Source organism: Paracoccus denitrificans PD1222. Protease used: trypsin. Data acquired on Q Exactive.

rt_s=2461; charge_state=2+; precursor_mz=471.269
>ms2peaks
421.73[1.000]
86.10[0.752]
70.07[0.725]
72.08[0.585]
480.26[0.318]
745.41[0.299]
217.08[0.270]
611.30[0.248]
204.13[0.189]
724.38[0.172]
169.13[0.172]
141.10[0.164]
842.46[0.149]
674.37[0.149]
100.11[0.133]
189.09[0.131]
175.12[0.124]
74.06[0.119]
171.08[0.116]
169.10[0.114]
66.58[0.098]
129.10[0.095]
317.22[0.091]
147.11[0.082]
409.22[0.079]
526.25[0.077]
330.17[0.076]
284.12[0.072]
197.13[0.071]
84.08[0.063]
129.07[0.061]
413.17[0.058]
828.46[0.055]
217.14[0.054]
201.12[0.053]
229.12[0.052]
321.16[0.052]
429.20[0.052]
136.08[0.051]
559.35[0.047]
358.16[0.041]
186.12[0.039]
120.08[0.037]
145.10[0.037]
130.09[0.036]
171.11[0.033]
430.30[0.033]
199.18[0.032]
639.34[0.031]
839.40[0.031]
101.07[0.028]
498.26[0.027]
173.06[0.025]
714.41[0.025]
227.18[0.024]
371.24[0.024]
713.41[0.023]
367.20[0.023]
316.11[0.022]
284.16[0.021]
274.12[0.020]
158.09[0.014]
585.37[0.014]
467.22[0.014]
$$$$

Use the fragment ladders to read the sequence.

Charge 2+ and m/z 471.269 put the neutral mass of the precursor at 940.523 Da.

y ladder as read from the C-terminus, with water plus a proton (19.018) as the base:
y1 147.11: +128.09 = K
y2 204.13: +57.02 = G
y3 317.22: +113.09 = L/I
y4 430.30: +113.08 = L/I
y5 559.35: +129.05 = E
y6 674.37: +115.02 = D
y7 745.41: +71.04 = A
y8 842.46: +97.05 = P
Going from the last y ion to the whole peptide (MH+): 99.07 = V

The peptide that matches is VPADELLGK, with a calculated mass of 940.523 Da. The steps do not tell L from I, so the letters chosen there are not shown by the ladders.

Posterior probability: 99%
Marked peaks: y1 at 147.11, y2 at 204.13, y3 at 317.22, y4 at 430.30, y5 at 559.35, y6 at 674.37, y7 at 745.41, y8 at 842.46, y8++ at 421.73, b2 at 197.13, y1-H2O at 129.10, y1-NH3 at 130.09, y2-H2O at 186.12, a2 at 169.13, PA-CO internal at 141.10, PA internal at 169.10, LG internal at 171.11, LL-CO internal at 199.18, LL internal at 227.18, PAD internal at 284.12, ADE internal at 316.11, DEL internal at 358.16, PADE internal at 413.17, ADEL internal at 429.20, PADEL internal at 526.25, PADELL internal at 639.34, P immonium at 70.07, V immonium at 72.08, K-NH3 immonium at 84.08, L/I immonium at 86.10
Likely also present: TDLMAAYR/2 at m/z 470.73, with y1 at 175.12, b2 at 217.08, b3 at 330.17, y3 at 409.22, y4 at 480.26, y5 at 611.30, y6 at 724.38, y7 at 839.40